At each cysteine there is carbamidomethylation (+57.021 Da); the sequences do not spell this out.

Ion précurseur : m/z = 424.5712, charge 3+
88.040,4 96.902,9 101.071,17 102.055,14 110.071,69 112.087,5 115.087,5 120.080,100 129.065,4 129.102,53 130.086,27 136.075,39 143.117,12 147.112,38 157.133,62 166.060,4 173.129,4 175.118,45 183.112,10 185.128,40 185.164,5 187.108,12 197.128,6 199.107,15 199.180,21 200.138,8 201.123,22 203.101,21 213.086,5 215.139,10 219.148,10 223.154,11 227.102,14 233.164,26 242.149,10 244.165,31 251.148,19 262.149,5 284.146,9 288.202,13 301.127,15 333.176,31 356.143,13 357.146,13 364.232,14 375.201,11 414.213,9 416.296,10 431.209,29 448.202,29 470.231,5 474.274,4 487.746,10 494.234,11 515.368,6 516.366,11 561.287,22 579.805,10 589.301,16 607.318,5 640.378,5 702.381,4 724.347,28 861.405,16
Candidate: IALLHYLDGEK - almost certain
Modifications: none
Calculated mass: 1270.6921 Da
Mass error: -0.3 ppm
Bond coverage: 9 of 10
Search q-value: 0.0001
Order taken from the database: G9-E10
Fragment annotation:
88.040	immonium D
102.055	immonium E
110.071	immonium H
129.102	y1-H2O
130.086	y1-NH3
136.075	immonium Y
147.112	y1
157.133	a2
185.128	b2
333.176	y3
364.232	int. LLH
414.213	int. LHY
431.209	y7++
448.202	y4
487.746	y8++
561.287	y5
579.805	y10++
724.347	y6
861.405	y7

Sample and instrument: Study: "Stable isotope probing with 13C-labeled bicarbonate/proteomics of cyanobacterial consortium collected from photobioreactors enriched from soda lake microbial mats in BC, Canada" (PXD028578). Sample conditions: organism: cyanobacterial consortium (Candidatus Phormidium alkaliphilum with heterotrophic bacteria); material: cell pellet; treatment: 13C-bicarbonate (2% 13C); setting: stirred photobioreactor, 16:8 h light:dark. Digestion protease: trypsin. Instrument: Q Exactive (fragmentation by HCD).